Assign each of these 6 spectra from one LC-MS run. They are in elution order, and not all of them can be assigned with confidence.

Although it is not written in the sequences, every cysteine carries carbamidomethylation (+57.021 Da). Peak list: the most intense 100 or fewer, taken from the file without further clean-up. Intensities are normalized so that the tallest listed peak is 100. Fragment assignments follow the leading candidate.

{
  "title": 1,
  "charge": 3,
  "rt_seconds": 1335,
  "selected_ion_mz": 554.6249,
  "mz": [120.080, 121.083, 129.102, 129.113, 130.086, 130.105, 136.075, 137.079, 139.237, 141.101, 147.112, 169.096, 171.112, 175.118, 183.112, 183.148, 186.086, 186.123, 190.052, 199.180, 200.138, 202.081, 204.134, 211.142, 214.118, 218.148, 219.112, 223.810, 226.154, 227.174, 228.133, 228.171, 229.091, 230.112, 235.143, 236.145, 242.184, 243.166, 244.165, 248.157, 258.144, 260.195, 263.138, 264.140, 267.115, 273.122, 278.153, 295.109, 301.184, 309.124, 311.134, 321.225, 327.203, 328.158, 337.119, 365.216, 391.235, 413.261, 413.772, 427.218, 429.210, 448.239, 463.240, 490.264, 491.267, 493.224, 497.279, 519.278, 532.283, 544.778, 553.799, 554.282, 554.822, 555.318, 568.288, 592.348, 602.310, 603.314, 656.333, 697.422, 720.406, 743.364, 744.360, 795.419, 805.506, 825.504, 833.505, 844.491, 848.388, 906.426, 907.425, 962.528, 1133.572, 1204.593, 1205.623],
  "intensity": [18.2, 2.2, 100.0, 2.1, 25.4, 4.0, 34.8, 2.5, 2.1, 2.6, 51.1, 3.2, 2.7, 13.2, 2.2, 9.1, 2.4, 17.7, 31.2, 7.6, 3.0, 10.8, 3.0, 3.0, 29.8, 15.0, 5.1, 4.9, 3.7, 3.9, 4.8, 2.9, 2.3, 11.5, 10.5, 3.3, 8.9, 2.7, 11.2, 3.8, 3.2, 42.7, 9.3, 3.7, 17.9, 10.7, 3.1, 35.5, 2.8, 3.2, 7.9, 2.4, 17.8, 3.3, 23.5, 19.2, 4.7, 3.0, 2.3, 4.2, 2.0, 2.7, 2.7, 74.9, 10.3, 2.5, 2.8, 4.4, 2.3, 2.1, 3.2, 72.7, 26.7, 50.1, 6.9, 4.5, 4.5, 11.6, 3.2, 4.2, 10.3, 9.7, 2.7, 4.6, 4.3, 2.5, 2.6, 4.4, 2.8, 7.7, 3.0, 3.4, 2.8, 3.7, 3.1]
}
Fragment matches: 147.112 (y(1) +K), 248.157 (y(2) +T), 448.239 (y(4) +EA), 519.278 (y(5) +A), 656.333 (y(6) +H), 743.364 (y(7) +S), 906.426 (y(8) +Y), 1133.572 (y(10) +NL), 1204.593 (y(11) +A), 228.171 (b(2) +KV), 129.102 (y(1)-18), 130.086 (y(1)-17), 301.184 (y(3)-18), 211.142 (b(2)-17), 136.075 (Imm-Y), 130.105 (y(1)-18 13C), 137.079 (Imm-Y 13C), 907.425 (y(8) 13C)
Peptide: KVTQANLYSHAEATK via the M+1 peak (99%)

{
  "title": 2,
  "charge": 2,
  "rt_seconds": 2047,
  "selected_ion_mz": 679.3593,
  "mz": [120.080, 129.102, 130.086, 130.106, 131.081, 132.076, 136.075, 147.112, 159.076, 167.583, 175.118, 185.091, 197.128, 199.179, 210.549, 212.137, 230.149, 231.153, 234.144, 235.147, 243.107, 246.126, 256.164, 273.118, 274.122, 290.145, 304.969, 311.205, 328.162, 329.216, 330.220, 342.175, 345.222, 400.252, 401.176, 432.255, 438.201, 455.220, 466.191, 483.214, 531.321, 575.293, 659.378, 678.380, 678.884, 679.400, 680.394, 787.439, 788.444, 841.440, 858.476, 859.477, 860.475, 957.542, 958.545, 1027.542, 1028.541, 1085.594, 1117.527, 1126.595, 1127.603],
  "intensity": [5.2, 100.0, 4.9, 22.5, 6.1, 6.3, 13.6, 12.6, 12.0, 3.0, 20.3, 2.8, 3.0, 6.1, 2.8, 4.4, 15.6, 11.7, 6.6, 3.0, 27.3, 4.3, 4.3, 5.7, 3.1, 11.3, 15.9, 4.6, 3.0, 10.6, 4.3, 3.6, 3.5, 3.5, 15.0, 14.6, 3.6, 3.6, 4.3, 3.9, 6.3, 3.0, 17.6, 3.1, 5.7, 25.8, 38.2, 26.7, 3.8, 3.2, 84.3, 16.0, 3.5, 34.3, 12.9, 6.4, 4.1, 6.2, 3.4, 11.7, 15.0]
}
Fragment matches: 175.118 (y(1) +R), 345.222 (y(3) +AV), 432.255 (y(4) +S), 531.321 (y(5) +V), 659.378 (y(6) +Q), 787.439 (y(7) +Q), 858.476 (y(8) +A), 957.542 (y(9) +V), 1085.594 (y(10) +Q), 159.076 (b(2) +SA), 273.118 (b(3) +N), 401.176 (b(4) +Q), 483.214 (b(5)-17), 131.081 (a(2)), 243.107 (int. NQ), 328.162 (int. AQQ), 342.175 (int. NQV), 788.444 (y(7) 13C), 859.477 (y(8) 13C), 860.475 (y(8) 13C2), 958.545 (y(9) 13C)
Peptide: SANQVAQQVSAVR (99%)

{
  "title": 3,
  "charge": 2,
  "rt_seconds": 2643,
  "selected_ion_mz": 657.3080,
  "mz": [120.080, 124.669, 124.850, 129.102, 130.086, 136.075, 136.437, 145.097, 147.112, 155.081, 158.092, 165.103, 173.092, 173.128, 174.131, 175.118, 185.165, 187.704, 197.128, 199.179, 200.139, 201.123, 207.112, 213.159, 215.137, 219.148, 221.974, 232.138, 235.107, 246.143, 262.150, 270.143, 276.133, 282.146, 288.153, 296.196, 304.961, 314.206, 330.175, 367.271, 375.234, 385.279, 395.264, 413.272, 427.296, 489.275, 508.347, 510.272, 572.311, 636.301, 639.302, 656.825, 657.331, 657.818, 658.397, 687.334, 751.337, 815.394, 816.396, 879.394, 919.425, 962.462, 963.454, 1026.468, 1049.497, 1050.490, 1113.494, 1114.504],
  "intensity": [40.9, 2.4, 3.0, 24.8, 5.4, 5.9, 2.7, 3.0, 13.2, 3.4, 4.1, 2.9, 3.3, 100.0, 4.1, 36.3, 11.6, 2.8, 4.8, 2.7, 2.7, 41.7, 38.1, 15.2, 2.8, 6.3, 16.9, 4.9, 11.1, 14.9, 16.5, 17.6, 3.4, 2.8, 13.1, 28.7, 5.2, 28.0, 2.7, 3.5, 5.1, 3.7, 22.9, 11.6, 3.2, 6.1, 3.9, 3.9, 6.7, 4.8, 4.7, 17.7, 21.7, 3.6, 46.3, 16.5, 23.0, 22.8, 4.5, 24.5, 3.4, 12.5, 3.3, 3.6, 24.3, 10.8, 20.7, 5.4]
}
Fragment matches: 175.118 (y(1) +R), 262.150 (y(2) +S), 375.234 (y(3) +L), 489.275 (y(4) +N), 751.337 (y(6) +DM[+15.9949]), 879.394 (y(7) +Q), 1026.468 (y(8) +F), 1113.494 (y(9) +S), 201.123 (b(2) +SL), 288.153 (b(3) +S), 158.092 (y(1)-17), 572.311 (y(5)-64), 815.394 (y(7)-64), 962.462 (y(8)-64), 1049.497 (y(9)-64), 270.143 (b(3)-18), 173.128 (a(2)), 207.112 (int. SF-28), 235.107 (int. SF), 276.133 (int. FQ), 120.080 (Imm-F), 174.131 (a(2) 13C), 816.396 (y(7)-64 13C), 1114.504 (y(9) 13C)
Peptide: SLSFQDM[+15.9949]NLSR (99%)

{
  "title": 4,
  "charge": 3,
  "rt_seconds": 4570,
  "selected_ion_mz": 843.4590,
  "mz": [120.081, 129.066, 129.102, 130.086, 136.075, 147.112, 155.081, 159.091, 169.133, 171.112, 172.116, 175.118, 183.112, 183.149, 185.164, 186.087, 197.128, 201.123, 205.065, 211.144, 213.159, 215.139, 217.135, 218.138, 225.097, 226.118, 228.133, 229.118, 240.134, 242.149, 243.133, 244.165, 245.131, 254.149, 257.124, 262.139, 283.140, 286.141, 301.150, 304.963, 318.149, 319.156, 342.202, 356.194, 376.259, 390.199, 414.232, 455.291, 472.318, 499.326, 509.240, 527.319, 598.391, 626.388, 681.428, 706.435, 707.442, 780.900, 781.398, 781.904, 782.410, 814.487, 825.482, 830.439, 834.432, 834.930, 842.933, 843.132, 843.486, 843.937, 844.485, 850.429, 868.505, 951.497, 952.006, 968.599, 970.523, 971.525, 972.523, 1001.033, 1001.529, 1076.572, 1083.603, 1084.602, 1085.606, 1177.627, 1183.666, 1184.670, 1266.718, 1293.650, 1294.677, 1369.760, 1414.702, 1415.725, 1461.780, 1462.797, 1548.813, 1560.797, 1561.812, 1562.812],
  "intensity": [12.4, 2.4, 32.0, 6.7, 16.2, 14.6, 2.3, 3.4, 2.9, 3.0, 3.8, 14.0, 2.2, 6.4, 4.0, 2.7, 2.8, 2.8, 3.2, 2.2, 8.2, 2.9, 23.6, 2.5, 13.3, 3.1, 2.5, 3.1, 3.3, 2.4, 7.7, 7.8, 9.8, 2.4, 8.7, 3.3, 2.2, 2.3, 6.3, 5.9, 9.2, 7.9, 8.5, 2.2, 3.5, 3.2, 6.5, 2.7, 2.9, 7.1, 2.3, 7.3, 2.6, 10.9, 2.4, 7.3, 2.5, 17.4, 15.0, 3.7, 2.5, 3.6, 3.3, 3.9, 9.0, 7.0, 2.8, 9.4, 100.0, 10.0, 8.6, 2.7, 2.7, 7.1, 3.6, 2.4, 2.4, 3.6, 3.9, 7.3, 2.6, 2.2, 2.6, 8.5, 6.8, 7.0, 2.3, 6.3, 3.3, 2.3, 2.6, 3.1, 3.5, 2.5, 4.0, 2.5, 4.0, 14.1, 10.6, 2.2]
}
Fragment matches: 147.112 (y(1) +K), 262.139 (y(2) +D), 319.156 (y(3) +G), 390.199 (y(4) +A), 850.429 (y(8)), 1293.650 (y(12)), 1560.797 (y(15) +PGL), 780.900 (y(15)(2+)), 830.439 (y(16)(2+) +V), 951.497 (y(18)(2+) +LE), 1001.033 (y(19)(2+) +V), 301.150 (b(3) +KGD), 414.232 (b(4) +L), 527.319 (b(5) +L), 626.388 (b(6) +V), 868.505 (b(8) +LE), 129.102 (y(1)-18), 130.086 (y(1)-17), 283.140 (b(3)-18), 499.326 (a(5)), 598.391 (a(6)), 843.132 (prec(3+)), 242.149 (int. GLA), 254.149 (int. VPG), 286.141 (int. GDL), 342.202 (int. DLL), 136.075 (Imm-Y), 781.398 (y(15)(2+) 13C), 781.904 (y(15)(2+) 13C2), 782.410 (y(15)(2+) 13C3), 952.006 (y(18)(2+) 13C), 1001.529 (y(19)(2+) 13C), 1561.812 (y(15) 13C), 1562.812 (y(15) 13C2)
Peptide: KGDLLVLEVPGLAESRPSLYAGDK via the M+1 peak (99%)

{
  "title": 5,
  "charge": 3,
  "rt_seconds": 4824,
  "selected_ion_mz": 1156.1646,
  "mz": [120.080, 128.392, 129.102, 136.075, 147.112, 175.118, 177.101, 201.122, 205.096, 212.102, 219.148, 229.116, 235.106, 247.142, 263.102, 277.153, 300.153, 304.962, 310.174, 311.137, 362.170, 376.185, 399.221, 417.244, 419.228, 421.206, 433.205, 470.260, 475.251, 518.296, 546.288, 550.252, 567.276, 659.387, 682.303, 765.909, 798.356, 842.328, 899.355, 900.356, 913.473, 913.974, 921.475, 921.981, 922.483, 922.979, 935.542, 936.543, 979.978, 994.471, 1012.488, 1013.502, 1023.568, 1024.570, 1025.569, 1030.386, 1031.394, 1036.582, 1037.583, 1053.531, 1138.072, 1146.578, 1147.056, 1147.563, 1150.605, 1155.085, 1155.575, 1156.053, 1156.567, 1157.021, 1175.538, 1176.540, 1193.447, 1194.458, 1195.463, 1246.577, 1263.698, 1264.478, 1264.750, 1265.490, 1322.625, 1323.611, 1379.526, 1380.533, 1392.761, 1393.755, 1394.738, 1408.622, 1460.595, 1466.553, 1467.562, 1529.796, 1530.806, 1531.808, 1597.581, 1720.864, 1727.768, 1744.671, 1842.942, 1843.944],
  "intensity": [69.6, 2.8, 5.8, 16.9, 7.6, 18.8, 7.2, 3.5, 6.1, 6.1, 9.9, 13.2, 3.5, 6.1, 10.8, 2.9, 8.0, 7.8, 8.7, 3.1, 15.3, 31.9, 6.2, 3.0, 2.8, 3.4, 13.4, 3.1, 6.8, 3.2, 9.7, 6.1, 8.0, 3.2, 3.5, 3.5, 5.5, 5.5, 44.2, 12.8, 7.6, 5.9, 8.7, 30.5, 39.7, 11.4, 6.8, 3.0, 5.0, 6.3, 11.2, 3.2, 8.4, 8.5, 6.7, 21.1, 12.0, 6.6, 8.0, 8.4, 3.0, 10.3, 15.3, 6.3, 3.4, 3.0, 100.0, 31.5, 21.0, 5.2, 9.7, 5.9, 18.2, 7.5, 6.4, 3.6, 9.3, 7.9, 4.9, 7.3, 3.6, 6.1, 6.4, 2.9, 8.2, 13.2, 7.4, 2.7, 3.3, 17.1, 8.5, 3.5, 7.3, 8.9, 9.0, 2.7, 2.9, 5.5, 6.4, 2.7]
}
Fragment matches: 147.112 (y(1) +K), 310.174 (y(2) +Y), 567.276 (y(4) +QE), 682.303 (y(5) +D), 842.328 (y(6) +C), 899.355 (y(7) +G), 1030.386 (y(8) +M), 1193.447 (y(9) +Y), 1264.478 (y(10) +A), 1379.526 (y(11) +D), 1466.553 (y(12) +S), 1597.581 (y(13) +M), 1744.671 (y(14) +F), 229.116 (b(2) +LD), 376.185 (b(3) +F), 475.251 (b(4) +V), 546.288 (b(5) +A), 129.102 (y(1)-18), 421.206 (y(3)-18), 550.252 (y(4)-17), 201.122 (a(2)), 518.296 (a(5)), 219.148 (int. FV-28), 235.106 (int. AY), 247.142 (int. FV), 263.102 (int. DF), 277.153 (int. LY), 311.137 (int. YF), 362.170 (int. DFV), 433.205 (int. DFVA), 120.080 (Imm-F), 136.075 (Imm-Y), 900.356 (y(7) 13C), 1031.394 (y(8) 13C), 1194.458 (y(9) 13C), 1195.463 (y(9) 13C2), 1265.490 (y(10) 13C), 1380.533 (y(11) 13C), 1467.562 (y(12) 13C)
Peptide: LDFVAPATGGHNYTLYFMSDAYMGCDQEYK via the M+2 peak (99%)

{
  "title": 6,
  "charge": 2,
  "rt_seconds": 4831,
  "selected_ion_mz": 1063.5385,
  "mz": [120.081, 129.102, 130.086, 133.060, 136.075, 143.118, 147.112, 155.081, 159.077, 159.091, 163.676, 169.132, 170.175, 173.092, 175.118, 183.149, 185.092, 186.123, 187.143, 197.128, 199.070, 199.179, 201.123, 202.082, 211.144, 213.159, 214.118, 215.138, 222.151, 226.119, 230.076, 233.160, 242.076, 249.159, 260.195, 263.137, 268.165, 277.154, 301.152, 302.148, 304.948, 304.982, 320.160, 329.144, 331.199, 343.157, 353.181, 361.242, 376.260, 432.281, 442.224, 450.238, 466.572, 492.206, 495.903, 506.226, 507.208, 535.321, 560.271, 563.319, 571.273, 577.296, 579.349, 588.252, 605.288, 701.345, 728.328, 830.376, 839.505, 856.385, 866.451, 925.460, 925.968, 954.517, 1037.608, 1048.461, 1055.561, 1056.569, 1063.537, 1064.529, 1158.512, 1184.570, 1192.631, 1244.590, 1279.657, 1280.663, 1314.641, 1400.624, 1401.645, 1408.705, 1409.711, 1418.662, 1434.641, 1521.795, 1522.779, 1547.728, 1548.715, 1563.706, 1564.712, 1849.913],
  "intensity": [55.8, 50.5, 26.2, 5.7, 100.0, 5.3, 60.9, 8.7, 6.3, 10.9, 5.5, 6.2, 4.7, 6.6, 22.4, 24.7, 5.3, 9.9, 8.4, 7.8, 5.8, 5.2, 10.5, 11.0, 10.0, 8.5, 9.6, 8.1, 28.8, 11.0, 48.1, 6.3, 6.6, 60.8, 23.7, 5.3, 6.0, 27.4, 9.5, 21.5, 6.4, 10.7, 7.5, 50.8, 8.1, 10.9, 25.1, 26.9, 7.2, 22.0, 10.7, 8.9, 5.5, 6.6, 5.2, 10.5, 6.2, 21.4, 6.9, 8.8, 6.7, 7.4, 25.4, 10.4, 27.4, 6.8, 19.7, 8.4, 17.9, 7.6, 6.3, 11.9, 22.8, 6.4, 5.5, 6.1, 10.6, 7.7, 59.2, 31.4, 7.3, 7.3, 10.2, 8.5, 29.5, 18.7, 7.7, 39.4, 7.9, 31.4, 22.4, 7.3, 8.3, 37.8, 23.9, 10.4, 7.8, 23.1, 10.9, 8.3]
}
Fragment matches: 147.112 (y(1) +K), 260.195 (y(2) +I), 361.242 (y(3) +T), 432.281 (y(4) +A), 579.349 (y(5) +F), 839.505 (y(7) +FI), 954.517 (y(8) +D), 1055.561 (y(9) +T), 1192.631 (y(10) +H), 1279.657 (y(11) +S), 1408.705 (y(12) +E), 1521.795 (y(13) +I), 1849.913 (y(16) +N[+0.9840]NV), 925.460 (y(16)(2+)), 277.154 (b(2) +YL), 506.226 (b(4) +N[+0.9840]N), 605.288 (b(5) +V), 1434.641 (b(12)), 1547.728 (b(13) +I), 129.102 (y(1)-18), 130.086 (y(1)-17), 701.345 (b(6)-17), 830.376 (b(7)-17), 249.159 (a(2)), 577.296 (a(5)), 1063.537 (prec(2+)), 155.081 (int. AT-18), 173.092 (int. AT), 186.123 (int. NV-28), 187.143 (int. TI-28), 197.128 (int. TI-18), 202.082 (int. N[+0.9840]N-28), 213.159 (int. VI), 214.118 (int. NV), 215.138 (int. TI), 230.076 (int. N[+0.9840]N), 302.148 (int. FAT-18), 320.160 (int. FAT), 329.144 (int. N[+0.9840]NV), 343.157 (int. LN[+0.9840]N), 442.224 (int. LN[+0.9840]NV), 120.081 (Imm-F), 136.075 (Imm-Y), 925.968 (y(16)(2+) 13C), 1056.569 (y(9) 13C), 1280.663 (y(11) 13C), 1409.711 (y(12) 13C)
Peptide: YLN[+0.9840]NVIESHTDFIFATIK (75%); YLNN[+0.9840]VIESHTDFIFATIK (20%)
Localization is not certain.

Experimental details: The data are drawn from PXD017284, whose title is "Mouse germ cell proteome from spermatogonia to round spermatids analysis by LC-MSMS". Sampled organism(s): Mus musculus. Proteomic profiling of mouse male germ cells isolated at nine sub-stages of spermatogenesis, from spermatogonia through meiosis to round spermatids. Each sample's peptides were split into five high-pH fractions and each fraction was analysed three times. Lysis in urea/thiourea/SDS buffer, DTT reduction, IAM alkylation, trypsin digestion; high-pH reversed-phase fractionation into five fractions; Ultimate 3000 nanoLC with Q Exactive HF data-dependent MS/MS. Experimental condition: material: male germ cells; fraction: fraction 3. The enzyme used for digestion was trypsin. The instrument in this experiment was Q Exactive HF; ions were fragmented by HCD.